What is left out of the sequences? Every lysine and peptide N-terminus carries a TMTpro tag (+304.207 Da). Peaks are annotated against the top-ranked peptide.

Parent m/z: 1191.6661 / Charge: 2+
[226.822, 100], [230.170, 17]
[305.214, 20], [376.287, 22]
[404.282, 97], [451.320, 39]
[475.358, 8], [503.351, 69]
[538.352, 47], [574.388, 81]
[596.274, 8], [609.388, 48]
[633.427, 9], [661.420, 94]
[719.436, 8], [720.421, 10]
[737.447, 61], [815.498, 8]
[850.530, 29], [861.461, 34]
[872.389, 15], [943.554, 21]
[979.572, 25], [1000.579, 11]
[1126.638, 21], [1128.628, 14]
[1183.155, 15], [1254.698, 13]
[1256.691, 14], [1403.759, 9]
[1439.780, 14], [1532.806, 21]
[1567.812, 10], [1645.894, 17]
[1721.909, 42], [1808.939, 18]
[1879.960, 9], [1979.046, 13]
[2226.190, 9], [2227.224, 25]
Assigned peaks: 451.320 [y_1+ +K], 538.352 [y_2+ +S], 609.388 [y_3+ +A], 737.447 [y_4+ +Q], 850.530 [y_5+ +I], 979.572 [y_6+ +E], 1126.638 [y_7+ +F], 1254.698 [y_8+ +Q], 1439.780 [y_10+ +GQ], 1721.909 [y_13+ +PGQ], 861.461 [y_13++], 1808.939 [y_14+ +S], 1979.046 [y_16+ +VA], 404.282 [b_1+ +V], 503.351 [b_2+ +V], 574.388 [b_3+ +A], 661.420 [b_4+ +S], 815.498 [b_6+ +PG], 943.554 [b_7+ +Q], 1000.579 [b_8+ +G], 1128.628 [b_9+ +Q], 1256.691 [b_10+ +Q], 1403.759 [b_11+ +F], 1532.806 [b_12+ +E], 1645.894 [b_13+ +I], 719.436 [y_4-H2O+], 720.421 [y_4-NH3+], 376.287 [a_1+], 475.358 [a_2+], 633.427 [a_4+], 1183.155 [prec-NH3++], 596.274 [internal PGQGQQ], 305.214 [tag ion]
Leading candidate: VVASPGQGQQFEIQASK
Confidence in the match: secure, 99%
Mods: only the fixed ones; Precursor error: -1.0 ppm; Intensity explained: 84%; Cleavages seen: 15 of 16; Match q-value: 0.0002; Measured neutral mass: 2381.318 Da; Order not shown by the fragments: P5-G6

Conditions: The digesting enzyme was trypsin. Acquisition was done on Orbitrap Fusion Lumos.